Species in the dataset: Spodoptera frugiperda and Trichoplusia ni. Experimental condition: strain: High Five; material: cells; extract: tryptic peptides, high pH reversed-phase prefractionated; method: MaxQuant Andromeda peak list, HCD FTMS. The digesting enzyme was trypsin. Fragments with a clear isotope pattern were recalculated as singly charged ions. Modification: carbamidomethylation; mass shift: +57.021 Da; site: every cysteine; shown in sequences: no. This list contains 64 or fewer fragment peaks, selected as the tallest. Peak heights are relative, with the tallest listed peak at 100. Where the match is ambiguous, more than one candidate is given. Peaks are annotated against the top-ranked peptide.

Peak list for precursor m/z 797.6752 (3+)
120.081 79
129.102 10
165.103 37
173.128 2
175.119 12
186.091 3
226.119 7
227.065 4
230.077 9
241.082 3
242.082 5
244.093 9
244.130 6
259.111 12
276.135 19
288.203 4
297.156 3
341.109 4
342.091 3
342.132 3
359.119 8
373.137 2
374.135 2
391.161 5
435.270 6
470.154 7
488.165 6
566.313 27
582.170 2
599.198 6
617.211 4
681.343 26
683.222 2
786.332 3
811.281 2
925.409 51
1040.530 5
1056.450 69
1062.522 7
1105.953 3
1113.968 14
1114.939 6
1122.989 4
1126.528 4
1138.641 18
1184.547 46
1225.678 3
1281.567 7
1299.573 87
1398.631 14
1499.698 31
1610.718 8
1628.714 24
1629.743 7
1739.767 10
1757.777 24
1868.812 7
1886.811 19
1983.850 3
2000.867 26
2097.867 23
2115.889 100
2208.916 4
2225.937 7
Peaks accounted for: y1 175.119; y2 288.203; y3 435.270; y4 566.313; y5 681.343; y7 925.409; y8 1056.450; y9 1184.547; y10 1299.573; y11 1398.631; y12 1499.698; y13 1628.714; y14 1757.777; y15 1886.811; y16 2000.867; y17 2115.889; b2 276.135; b3 391.161; y10-H2O 1281.567; y13-H2O 1610.718; y14-H2O 1739.767; y15-H2O 1868.812; y16-NH3 1983.850; y17-H2O 2097.867; y18-H2O 2225.937; y18-NH3++ 1113.968; b2-NH3 259.111; b3-NH3 374.135; internal DN 230.077; internal QD 244.093; internal DK 244.130; internal DNE-H2O 341.109; internal DNE 359.119; internal NEE 373.137; internal DNEE 488.165; imm. F 120.081
Proposed peptides:
* FQDNEEETVDKMEDDMFLR (secure)
PTMs: none
Precursor error: -0.2 ppm
Intensity explained: 83%
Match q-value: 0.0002
Protein match: DNA-directed RNA polymerase subunit (LOC113496924, A0A7E5VUV6)
Location: 1259-1277
Species: Trichoplusia ni
Neutral mass: 2390.004 Da